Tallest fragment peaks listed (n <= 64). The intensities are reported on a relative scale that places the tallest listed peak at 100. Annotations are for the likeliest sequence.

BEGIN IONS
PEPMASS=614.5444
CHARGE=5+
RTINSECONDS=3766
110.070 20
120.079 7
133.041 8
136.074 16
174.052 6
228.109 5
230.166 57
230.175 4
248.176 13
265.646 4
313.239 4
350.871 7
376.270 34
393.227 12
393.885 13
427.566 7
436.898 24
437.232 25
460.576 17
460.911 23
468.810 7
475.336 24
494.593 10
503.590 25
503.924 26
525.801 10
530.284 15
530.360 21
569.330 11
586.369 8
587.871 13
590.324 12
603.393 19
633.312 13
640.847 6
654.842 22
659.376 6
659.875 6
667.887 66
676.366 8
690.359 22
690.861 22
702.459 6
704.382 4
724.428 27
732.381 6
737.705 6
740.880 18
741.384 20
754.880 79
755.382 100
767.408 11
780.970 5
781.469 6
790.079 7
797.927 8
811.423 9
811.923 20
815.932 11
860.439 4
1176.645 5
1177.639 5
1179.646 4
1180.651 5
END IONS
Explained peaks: imm. H at 110.070 | imm. C(cam) at 133.041 | imm. Y at 136.074 | intact tag at 230.166 | b2++ at 265.646 | b4+++ at 350.871 | y1+ at 376.270 | b1+ at 393.227 | b5+++ at 393.885 | b6+++ at 436.898 | b6+++ M+1 at 437.232 | b7+++ at 460.576 | b7+++ M+1 at 460.911 | y2+ at 475.336 | b8+++ at 503.590 | b8+++ M+1 at 503.924 | b4++ at 525.801 | b2+ at 530.284 | y5++ at 530.360 | y3-NH3+ at 586.369 | y6++ at 587.871 | b5++ at 590.324 | y3+ at 603.393 | int. C[Carbamidomethyl]DK[TMT6plex] at 633.312 | b6++ at 654.842 | y7-NH3++ at 659.376 | y7-NH3++ M+1 at 659.875 | y7++ at 667.887 | b7++ at 690.359 | b7++ M+1 at 690.861 | y4+ at 702.459 | y8++ at 724.428 | int. C[Carbamidomethyl]DK[TMT6plex]V at 732.381 | b8++ at 754.880 | b8++ M+1 at 755.382 | y9++ at 780.970 | y9++ M+1 at 781.469 | b9++ at 811.423 | b5+ at 1179.646 | b5+ M+1 at 1180.651
Ranked matches:
1) [TMT6plex]-YHYK[TMT6plex]EEAEIIC[Carbamidomethyl]DK[TMT6plex]VQVK[TMT6plex]	near certain
Formula: C128[13C]16H230N28[15N]4O38S; Precursor error: -10.8 ppm; Intensity explained: 80%; Bonds covered: 15 of 16; From protein: N-acylneuraminate-9-phosphatase (Nanp, Q9CPT3); Protein positions: 39-55; Organism: Mus musculus; Precursor neutral mass: 3067.686 Da; Residues the ladder does not order: Y3-K4

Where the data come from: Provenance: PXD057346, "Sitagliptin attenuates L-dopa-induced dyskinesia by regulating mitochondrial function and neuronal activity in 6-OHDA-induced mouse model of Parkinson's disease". Sample origin: Mus musculus. Sample details: run type: fraction series; material: striatum; mixed conditions: vehicle + L-dopa and sitagliptin + L-dopa; fraction: fraction 05. Proteins were digested with trypsin. Instrument and fragmentation method: Orbitrap Exploris 240, HCD.